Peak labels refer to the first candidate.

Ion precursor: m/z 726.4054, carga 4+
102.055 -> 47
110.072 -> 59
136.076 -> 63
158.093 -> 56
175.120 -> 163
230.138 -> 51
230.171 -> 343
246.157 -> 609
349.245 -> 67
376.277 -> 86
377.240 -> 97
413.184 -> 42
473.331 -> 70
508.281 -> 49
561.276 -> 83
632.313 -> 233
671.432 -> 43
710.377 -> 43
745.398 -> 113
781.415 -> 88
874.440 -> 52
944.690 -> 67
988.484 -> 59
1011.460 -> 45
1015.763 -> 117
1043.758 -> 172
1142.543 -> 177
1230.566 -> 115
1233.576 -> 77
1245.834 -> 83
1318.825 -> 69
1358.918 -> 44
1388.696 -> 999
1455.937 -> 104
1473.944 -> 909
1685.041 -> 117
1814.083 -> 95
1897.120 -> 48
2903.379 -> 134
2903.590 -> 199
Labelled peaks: 102.055 E immonium, 158.093 y1-NH3, 175.120 y1, 230.171 tag ion, 561.276 y5, 632.313 y6, 745.398 y7, 874.440 y8, 944.690 b2, 988.484 y9, 1015.763 a3, 1043.758 b3, 1245.834 b4, 1358.918 b5, 1455.937 b6-H2O, 1473.944 b6, 1685.041 b8, 1814.083 b9, 1897.120 b10-H2O
Best match: [+229.1629]-K[+229.1629]K[+229.1629]VW[+15.9949]LDPNETNEIANANSR (prob. 90%)
PTMs: a TMT 6/10/11-plex tag on the N-terminus, a TMT 6/10/11-plex tag on K1, a TMT 6/10/11-plex tag on K2 and oxidation on W4; Elemental formula: C118[13C]12H211N32[15N]3O39; Calculated monoisotopic mass: 2901.5917 Da; Error: +0.3 ppm; Matched intensity: 48%; Cleavages seen: 13 of 18; Source protein: Large ribosomal subunit protein eL19 (RPL19, P84098); Residues: 20-38; Observed mass: 2901.592 Da; Order not shown by the fragments: K1-K2, P7-N8, N15-S18

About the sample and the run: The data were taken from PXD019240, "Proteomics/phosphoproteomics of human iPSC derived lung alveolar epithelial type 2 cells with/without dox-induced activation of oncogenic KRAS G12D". Sample source (organism): Homo sapiens. Recorded for this sample: strain: iPSC line with NKX2-1 GFP and SFTPC tdTomato reporters; material: iPSC-derived alveolar epithelial type 2 cells; genotype: doxycycline-inducible KRAS G12D in AAVS1; extract: whole proteome; tmt mix: doxycycline vs vehicle. Protein cleavage by trypsin. The spectra were recorded on Q Exactive HF-X. Fragments with a clear isotope pattern were recalculated as singly charged ions.